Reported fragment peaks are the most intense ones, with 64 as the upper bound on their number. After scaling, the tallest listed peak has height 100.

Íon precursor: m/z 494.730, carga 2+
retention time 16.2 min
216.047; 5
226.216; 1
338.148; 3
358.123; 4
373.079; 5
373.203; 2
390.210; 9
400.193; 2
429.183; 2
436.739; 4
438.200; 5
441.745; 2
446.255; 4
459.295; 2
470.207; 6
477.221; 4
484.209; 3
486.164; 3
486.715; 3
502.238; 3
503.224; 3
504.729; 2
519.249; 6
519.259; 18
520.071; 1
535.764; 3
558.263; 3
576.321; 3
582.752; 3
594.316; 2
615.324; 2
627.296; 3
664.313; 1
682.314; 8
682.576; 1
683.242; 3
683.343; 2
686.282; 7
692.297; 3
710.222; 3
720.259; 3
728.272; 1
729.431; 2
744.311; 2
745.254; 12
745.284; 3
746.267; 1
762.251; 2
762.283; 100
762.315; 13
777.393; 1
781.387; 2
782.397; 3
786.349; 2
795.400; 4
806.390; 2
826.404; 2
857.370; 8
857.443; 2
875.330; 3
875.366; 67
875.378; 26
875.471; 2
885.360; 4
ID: ILY(+79.97)ESQR
How sure: 0.99
Calculated mass: 987.4427 Da
Backbone bonds with an ion: 5 of 6
Source protein: 2-oxoisovalerate dehydrogenase subunit alpha, mitochondrial (BCKDHA, P12694)
Protein's organism: Homo sapiens
Residues the ladder does not order: Q6-R7
Peak labels: internal-Y(+79.97)E = 373.079 | y(3) = 390.210 | y(6)-H2O^2 = 429.183 | b(3) = 470.207 | internal-LY(+79.97)E = 486.164 | y(4) = 519.249 | b(5) = 686.282 | y(5)-NH3 = 745.254 | y(5) = 762.283 | y(6) = 875.366

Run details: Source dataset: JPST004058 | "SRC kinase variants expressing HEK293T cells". The sample was taken from Homo sapiens. Sample details: strain: HEK293T; material: cell lysate; extract: TiO2 phosphopeptide enrichment. Cleavage enzyme: trypsin.